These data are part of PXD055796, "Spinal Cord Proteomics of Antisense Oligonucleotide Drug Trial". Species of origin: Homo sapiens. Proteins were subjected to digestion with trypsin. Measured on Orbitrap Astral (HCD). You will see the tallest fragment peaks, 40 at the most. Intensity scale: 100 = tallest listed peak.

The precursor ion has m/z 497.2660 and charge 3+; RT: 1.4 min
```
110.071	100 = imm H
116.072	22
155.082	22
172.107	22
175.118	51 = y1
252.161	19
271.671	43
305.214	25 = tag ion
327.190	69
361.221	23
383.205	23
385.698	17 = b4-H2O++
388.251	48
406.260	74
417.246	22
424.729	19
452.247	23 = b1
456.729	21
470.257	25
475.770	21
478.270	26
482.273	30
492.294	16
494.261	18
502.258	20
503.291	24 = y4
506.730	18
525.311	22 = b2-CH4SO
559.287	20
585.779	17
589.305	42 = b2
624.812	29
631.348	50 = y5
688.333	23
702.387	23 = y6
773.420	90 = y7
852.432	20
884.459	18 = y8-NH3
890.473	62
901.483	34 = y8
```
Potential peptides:
1. [TMTpro]-M[Oxidation]HQAAQNTIR (prob. 0.99)
Calculated mass: 1488.7792 Da
Bonds covered: 7 of 9
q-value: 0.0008